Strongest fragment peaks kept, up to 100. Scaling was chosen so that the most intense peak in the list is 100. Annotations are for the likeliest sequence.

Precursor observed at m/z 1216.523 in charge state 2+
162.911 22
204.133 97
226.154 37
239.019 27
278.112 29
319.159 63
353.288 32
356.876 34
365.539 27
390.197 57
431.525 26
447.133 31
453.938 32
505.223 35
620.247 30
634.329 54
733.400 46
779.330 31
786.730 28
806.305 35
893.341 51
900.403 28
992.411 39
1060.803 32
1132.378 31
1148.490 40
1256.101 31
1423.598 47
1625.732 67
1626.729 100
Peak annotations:
204.133,y2+ +GK
319.159,y3+ +D
390.197,y4+ +A
505.223,y5+ +D
620.247,y6+ +D
806.305,y8+ +AD
893.341,y9+ +S
992.411,y10+ +V
1148.490,y12+ +GV
1625.732,y16+
278.112,b2+ +YN
1626.729,b16+
226.154,int(PK)
634.329,int(PKDHGV)
Call: YNNGSDGVPKDHGVVSADDDADGK
Confidence: fairly high
Chemical formula: C99H150N30O42 | Theoretical neutral mass: 2431.0524 Da | Measured neutral mass: 2431.031 Da | Order taken from the database: Y1-N2, N3-V8, P9-H12, G13-V14, A17-D18, G23-K24

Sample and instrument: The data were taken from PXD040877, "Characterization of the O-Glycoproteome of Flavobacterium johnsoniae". Organism(s): Flavobacterium johnsoniae UW101. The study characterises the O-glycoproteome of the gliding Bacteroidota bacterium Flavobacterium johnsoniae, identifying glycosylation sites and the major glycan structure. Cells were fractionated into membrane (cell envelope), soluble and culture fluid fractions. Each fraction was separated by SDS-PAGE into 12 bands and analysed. Experimental condition: strain: UW101; material: soluble fraction; extract: SDS-PAGE gel bands, trypsin digest. Protease: trypsin. Instrument for these spectra: Orbitrap Fusion Lumos.